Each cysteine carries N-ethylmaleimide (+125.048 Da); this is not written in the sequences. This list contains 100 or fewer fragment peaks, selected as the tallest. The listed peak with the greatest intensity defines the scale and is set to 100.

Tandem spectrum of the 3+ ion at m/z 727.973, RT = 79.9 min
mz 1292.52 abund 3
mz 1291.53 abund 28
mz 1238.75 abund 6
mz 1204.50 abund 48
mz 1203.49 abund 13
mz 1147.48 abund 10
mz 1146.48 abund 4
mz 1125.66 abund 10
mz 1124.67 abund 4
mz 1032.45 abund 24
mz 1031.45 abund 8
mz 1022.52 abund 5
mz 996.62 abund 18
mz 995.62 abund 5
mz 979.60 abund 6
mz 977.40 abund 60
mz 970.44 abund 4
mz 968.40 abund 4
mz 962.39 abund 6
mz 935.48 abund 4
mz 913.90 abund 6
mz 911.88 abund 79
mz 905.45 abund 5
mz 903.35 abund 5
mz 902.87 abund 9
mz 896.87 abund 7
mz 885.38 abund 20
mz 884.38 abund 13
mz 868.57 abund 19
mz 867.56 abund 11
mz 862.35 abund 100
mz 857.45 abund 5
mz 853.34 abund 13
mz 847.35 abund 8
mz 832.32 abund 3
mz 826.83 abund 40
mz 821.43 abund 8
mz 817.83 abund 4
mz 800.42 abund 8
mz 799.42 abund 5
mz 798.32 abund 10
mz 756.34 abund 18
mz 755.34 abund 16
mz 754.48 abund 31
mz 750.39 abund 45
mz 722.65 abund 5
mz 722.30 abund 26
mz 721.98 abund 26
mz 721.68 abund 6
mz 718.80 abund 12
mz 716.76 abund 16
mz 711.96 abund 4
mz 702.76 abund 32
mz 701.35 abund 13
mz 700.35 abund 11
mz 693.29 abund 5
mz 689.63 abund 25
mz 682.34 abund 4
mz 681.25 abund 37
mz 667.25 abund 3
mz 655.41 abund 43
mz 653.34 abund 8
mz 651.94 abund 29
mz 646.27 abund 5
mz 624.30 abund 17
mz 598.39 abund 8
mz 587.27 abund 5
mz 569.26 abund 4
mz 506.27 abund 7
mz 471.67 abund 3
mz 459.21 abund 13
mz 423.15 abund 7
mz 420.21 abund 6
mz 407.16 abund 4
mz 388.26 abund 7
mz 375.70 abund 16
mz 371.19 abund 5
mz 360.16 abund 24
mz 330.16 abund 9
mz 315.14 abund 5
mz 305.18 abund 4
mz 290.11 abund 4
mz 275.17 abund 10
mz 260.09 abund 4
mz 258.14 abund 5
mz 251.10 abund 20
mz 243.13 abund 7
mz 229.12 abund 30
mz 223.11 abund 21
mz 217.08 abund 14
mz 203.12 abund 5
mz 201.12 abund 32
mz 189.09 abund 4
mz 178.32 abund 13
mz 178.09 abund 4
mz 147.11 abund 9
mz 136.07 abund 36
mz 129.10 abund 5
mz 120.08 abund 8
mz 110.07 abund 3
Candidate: DLMVAGGMESMSNAPFYAPR plus a calcium ion in place of two protons (+37.947 Da), site not determined
Match confidence: 90%
Peak identities:
120.08 → F immonium
136.07 → Y immonium
201.12 → a2
229.12 → b2
360.16 → b3
375.70 → y6(2+)
506.27 → y4
651.94 → y18(3+)
653.34 → y5
689.63 → y19(3+)
722.30 → precursor-NH3(3+)
750.39 → y6
798.32 → y14(2+)
817.83 → y15-H2O(2+)
821.43 → y7
826.83 → y15(2+)
853.34 → y16-H2O(2+)
862.35 → y16(2+)
902.87 → y17-H2O(2+)
911.88 → y17(2+)
935.48 → y8
968.40 → y18-H2O(2+)
977.40 → y18(2+)

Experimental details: The study's record names Yarrowia lipolytica and Rhodotorula toruloides. Sample conditions: strain: IFO0880; material: cells; method: label-free data-dependent acquisition, Orbitrap Fusion Lumos. Proteolysis was carried out with trypsin. Fragmented using HCD.